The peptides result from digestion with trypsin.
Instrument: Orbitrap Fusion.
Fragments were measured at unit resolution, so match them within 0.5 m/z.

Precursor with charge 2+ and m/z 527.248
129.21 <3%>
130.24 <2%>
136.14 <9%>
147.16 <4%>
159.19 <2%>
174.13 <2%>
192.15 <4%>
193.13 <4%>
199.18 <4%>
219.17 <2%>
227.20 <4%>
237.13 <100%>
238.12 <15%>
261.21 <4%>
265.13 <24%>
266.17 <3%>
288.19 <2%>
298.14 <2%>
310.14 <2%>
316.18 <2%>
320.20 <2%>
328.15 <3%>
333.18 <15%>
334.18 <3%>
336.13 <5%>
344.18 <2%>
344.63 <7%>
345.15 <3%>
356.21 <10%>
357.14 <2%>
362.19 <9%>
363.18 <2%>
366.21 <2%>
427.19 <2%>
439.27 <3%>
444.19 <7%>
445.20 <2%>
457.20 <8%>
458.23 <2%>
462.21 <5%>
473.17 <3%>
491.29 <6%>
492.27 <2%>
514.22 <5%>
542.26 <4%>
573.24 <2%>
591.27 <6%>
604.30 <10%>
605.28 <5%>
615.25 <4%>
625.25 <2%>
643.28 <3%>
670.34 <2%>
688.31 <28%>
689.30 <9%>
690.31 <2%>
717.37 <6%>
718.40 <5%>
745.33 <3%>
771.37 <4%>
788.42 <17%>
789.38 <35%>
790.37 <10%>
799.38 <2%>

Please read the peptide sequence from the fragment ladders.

Precursor record: m/z 527.248 | charge 2+ | neutral mass 1052.481 Da.

In the y series, reading runs from the C-terminus and begins at water plus a proton (19.018):
y1 147.16: +128.14 = K/Q
y2 333.18: +186.02 = W
y3 462.21: +129.03 = E
y4 591.27: +129.06 = E
y5 688.31: +97.04 = P
y6 789.38: +101.07 = T
Delta (MH+ - last y): 264.11 = a gap that may be T + Y (this step gives no order)

b fragments, read from the N-terminus, starting with one proton (1.007):
b2 265.13: +264.12 = a gap that may be T + Y (this step gives no order)
b3 366.21: +101.08 = T

Combined: <gap 264.12>TPEEW(K/Q). These steps give only the mass of each gap.

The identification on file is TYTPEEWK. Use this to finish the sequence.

264.12 = TY (calculated 264.111)
Peptide mass: 1052.481 Da (calculated).

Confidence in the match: 0.99
Annotation: Y immonium 136.14 | y1+ 147.16 | W immonium 159.19 | a2+ 237.13 | b2+ 265.13 | y2-NH3+ 316.18 | y2+ 333.18 | y5++ 344.63 | b3+ 366.21 | y3-H2O+ 444.19 | y3+ 462.21 | y4-H2O+ 573.24 | y4+ 591.27 | y5-H2O+ 670.34 | y5+ 688.31 | y5+ M+1 689.30 | y6-H2O+ 771.37 | y6+ 789.38 | y6+ M+1 790.37